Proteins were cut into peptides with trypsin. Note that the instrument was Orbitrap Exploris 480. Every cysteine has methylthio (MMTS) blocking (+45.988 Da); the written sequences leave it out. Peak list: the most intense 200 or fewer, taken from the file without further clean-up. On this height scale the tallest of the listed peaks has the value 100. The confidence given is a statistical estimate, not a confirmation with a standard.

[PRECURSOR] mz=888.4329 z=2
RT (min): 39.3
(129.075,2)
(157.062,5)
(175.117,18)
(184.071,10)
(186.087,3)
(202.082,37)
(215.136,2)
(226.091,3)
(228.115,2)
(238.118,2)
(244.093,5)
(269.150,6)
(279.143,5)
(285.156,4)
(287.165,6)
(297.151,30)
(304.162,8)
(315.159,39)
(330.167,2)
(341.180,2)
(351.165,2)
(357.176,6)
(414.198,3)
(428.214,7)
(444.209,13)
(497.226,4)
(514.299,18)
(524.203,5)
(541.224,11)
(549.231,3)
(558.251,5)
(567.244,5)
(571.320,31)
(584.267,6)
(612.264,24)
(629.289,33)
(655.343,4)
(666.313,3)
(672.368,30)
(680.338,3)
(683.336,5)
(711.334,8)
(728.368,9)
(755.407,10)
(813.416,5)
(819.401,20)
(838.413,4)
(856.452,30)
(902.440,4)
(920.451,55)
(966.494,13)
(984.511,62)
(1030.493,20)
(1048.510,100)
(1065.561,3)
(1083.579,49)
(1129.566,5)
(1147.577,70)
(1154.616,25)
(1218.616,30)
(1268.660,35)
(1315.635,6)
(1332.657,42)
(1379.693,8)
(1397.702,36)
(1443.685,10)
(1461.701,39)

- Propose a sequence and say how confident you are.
  NSIENAVQTM[Oxidation]TGPLER
Est. probability: 0.99
Could also be: none close

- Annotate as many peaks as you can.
  m/z 175.117: y1
m/z 184.071: b2-H2O
m/z 186.087: internal NA
m/z 202.082: b2
m/z 244.093: internal EN
m/z 285.156: internal NAV
m/z 304.162: y2
m/z 330.167: internal SIE
m/z 357.176: internal IEN
m/z 414.198: internal ENAV
m/z 428.214: internal IENA
m/z 444.209: b4
m/z 514.299: y4
m/z 541.224: b5-NH3
m/z 558.251: b5
m/z 571.320: y5
m/z 612.264: b6-NH3
m/z 629.289: b6
m/z 655.343: y6-NH3
m/z 672.368: y6
m/z 711.334: b7-NH3
m/z 755.407: y7-CH4SO
m/z 819.401: y7
m/z 838.413: b8-H2O
m/z 856.452: y8-CH4SO
m/z 902.440: y8-H2O
m/z 920.451: y8
m/z 984.511: y9-CH4SO
m/z 1030.493: y9-H2O
m/z 1048.510: y9
m/z 1083.579: y10-CH4SO
m/z 1129.566: y10-H2O
m/z 1147.577: y10
m/z 1154.616: y11-CH4SO
m/z 1218.616: y11
m/z 1268.660: y12-CH4SO
m/z 1315.635: y12-NH3
m/z 1332.657: y12
m/z 1397.702: y13-CH4SO
m/z 1443.685: y13-H2O
m/z 1461.701: y13

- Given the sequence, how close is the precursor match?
  Theoretical m/z = 888.4333, thus error = -0.4 ppm.

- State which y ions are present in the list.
  y1, y2, y4, y5, y6, y7, y8, y9, y10, y11, y12 and y13.